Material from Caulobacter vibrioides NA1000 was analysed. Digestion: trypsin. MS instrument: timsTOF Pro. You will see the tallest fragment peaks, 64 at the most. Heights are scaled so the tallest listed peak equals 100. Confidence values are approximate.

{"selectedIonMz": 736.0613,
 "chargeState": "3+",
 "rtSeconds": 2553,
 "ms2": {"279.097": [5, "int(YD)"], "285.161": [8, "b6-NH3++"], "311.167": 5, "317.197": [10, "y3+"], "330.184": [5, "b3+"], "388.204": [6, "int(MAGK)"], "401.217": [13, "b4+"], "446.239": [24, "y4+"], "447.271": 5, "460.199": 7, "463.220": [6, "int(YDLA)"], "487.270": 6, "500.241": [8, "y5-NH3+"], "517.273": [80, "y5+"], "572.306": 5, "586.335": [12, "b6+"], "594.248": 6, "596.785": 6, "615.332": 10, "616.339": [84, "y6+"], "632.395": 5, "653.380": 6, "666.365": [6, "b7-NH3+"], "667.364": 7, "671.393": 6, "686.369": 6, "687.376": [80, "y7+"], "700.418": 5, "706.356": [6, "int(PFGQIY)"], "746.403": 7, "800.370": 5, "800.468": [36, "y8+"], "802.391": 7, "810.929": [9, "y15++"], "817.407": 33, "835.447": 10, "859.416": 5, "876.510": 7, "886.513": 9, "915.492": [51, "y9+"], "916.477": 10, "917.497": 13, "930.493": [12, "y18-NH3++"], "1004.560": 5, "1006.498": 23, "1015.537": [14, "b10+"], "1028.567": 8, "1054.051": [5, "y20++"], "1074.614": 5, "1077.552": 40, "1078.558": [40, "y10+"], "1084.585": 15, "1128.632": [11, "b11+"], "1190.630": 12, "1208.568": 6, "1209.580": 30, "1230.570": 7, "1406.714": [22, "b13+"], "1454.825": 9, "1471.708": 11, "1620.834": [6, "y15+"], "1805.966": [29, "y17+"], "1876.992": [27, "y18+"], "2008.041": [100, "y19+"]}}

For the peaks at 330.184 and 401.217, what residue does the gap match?
Peak-to-peak difference 71.033; matches alanine (A), residue mass 71.037.

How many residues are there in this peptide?
It contains 21 residues.

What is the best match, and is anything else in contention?
VVMAGKPFGQIYDLAVAEAAR [almost certain]

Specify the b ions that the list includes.
b3, b4, b6, b10, b11 and b13.

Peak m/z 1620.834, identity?
You are looking at y15+ at m/z 1620.834, which corresponds to the last 15 residues (PFGQIYDLAVAEAAR), charge 1+.

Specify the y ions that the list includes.
y3, y4, y5, y6, y7, y8, y9, y10, y15, y17, y18, y19 and y20.